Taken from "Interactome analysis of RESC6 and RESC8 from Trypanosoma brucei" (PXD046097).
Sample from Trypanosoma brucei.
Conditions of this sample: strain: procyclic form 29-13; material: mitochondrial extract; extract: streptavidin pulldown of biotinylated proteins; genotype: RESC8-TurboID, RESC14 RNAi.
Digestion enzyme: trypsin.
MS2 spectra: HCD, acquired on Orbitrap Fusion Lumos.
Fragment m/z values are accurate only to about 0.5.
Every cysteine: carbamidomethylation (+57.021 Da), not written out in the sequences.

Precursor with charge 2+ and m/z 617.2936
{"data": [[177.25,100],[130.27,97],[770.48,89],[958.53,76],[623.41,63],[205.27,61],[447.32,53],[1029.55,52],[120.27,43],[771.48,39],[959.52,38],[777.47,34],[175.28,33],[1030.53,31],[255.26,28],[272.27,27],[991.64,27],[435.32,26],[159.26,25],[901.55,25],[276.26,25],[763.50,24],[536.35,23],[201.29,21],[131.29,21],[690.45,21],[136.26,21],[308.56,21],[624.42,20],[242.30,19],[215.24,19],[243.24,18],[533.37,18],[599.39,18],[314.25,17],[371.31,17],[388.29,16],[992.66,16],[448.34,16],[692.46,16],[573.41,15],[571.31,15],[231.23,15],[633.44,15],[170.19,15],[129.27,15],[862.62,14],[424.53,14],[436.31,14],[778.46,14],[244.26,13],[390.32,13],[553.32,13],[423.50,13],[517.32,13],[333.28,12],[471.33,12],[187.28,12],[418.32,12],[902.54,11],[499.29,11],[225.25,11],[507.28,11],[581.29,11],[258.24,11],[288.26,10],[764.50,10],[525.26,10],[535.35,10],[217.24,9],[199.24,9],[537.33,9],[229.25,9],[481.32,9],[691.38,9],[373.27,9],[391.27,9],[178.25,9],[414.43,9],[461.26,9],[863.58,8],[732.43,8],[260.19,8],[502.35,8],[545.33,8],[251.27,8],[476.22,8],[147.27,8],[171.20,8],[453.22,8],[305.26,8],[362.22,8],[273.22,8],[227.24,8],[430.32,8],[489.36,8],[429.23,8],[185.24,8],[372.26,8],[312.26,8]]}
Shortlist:
  GFAGMFSTYPR (prob. 99%)
Modifications: none | Chemical formula: C57H80N14O15S | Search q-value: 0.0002 | Protein: Aquaglyceroporin-1 (AQP1, Q6ZXT4) | Observed mass: 1232.573 Da
Peak annotations: 175.28 y1; 272.27 y2; 435.32 y3; 536.35 y4; 623.41 y5; 312.26 y5^2+; 770.48 y6; 901.55 y7; 958.53 y8; 1029.55 y9; 205.27 b2; 276.26 b3; 333.28 b4; 255.26 y2-17; 418.32 y3-17; 258.24 b3-18; 177.25 a2; 305.26 a4; 120.27 imm. F; 136.26 imm. Y; 537.33 y4 isotope; 624.42 y5 isotope; 771.48 y6 isotope; 902.54 y7 isotope; 959.52 y8 isotope; 1030.53 y9 isotope